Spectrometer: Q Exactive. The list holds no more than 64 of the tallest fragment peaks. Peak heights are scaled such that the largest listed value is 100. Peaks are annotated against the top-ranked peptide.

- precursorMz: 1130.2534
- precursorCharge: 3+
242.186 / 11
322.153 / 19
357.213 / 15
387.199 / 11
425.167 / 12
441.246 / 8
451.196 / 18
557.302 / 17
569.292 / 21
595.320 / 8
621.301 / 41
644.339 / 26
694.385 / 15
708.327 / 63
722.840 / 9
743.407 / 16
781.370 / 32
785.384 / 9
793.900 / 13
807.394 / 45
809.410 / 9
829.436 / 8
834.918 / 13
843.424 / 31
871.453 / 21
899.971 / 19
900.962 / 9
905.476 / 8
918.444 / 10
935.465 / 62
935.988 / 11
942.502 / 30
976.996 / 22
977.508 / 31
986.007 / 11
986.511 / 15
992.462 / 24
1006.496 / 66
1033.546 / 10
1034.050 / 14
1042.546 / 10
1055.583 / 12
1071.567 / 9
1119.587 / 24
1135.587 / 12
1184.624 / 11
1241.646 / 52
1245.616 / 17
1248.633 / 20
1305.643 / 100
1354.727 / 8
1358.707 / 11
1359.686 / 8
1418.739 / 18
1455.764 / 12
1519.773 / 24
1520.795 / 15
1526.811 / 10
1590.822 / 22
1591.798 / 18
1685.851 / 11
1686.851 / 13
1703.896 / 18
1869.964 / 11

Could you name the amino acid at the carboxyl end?
R, that is, arginine.

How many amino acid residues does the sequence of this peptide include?
It contains 32 residues.

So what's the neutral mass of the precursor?
Subtract 1.00728 from the m/z and multiply the result by 3: 3387.738 Da.

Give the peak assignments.
- 242.186: b2
- 322.153: y2
- 357.213: b3
- 387.199: y3-CH4SO
- 425.167: DPDP internal
- 441.246: VINN internal
- 451.196: y3
- 557.302: y5-CH4SO
- 569.292: b5
- 595.320: PGVINN internal
- 621.301: y5
- 644.339: y6-CH4SO
- 708.327: y6
- 743.407: y7-CH4SO
- 781.370: b7
- 785.384: b15-NH3++
- 793.900: b15++
- 807.394: y7
- 834.918: b16-NH3++
- 843.424: b16++
- 871.453: y8-CH4SO
- 899.971: b17++
- 918.444: y8-NH3
- 935.465: y8
- 942.502: y9-CH4SO
- 976.996: b19-H2O++
- 977.508: b19-NH3++
- 986.007: b19++
- 986.511: b19++ isotope
- 992.462: b9
- 1006.496: y9
- 1033.546: b20-H2O++
- 1034.050: b20-NH3++
- 1042.546: b20++
- 1055.583: y10-CH4SO
- 1119.587: y10
- 1135.587: b22++
- 1184.624: y11-CH4SO
- 1241.646: y12-CH4SO
- 1245.616: b12
- 1248.633: y11
- 1305.643: y12
- 1354.727: y13-CH4SO
- 1358.707: b13
- 1418.739: y13
- 1455.764: y14-CH4SO
- 1519.773: y14
- 1520.795: y14 isotope
- 1526.811: y15-CH4SO
- 1590.822: y15
- 1685.851: b16
- 1686.851: y16-NH3
- 1703.896: y16
- 1869.964: b18

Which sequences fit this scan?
{"LKDPDPDPNPGVINNVLATIGELAQVSGLEM[Oxidation]R": "99%"}

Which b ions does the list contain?
b2, b3, b5, b7, b9, b12, b13, b15, b16, b17, b18, b19, b20 and b22.

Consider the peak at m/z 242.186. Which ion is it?
The ion at m/z 242.186 is b2, corresponding to the first 2 residues (LK), charge 1+.

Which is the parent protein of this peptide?
Serine/threonine-protein kinase mTOR (MTOR, P42345), residues 783 to 814.

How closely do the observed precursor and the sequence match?
The theoretical value, m/z 1130.2521, yields a relative error of +1.2 ppm.